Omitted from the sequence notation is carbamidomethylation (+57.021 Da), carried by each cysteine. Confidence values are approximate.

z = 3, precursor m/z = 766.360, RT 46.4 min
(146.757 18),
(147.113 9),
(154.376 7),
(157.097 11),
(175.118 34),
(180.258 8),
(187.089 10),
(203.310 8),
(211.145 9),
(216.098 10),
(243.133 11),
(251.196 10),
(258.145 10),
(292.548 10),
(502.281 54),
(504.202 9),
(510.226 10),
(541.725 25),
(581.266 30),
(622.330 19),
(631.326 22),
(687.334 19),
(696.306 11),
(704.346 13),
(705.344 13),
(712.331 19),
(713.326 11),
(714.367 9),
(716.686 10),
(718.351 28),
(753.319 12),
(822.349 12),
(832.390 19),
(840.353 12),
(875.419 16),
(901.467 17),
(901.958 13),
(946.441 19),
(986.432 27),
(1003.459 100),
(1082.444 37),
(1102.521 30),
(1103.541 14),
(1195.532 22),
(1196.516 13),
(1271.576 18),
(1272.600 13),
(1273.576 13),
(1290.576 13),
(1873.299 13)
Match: DGSHLAN[+0.9840]GSANGLVGNNSEPVMR, highly likely
Modifications: deamidation on N7 | Elemental formula: C92H149N31O36S | Share of listed intensity explained: 60% | Precursor neutral mass: 2296.058 Da | Stretches of unproven order: D1-L5, A10-G12, P20-M22
Assigned peaks:
157.097: VG internal
175.118: y1
216.098: GSA internal
243.133: y4-17^2+
502.281: y4
510.226: b5
541.725: b12^2+
581.266: b6
631.326: y5
696.306: b7
718.351: y6
753.319: b8
822.349: b9-18
832.390: y7
840.353: b9
946.441: y8
986.432: y9-17
1003.459: y9
1082.444: b12
1102.521: y10
1195.532: b13

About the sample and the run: Species of origin: Arabidopsis thaliana. The study determines the structure and flexibility of the plant TPLATE endocytic complex by integrative structural approaches including crosslinking mass spectrometry. The proteins had been digested by trypsin.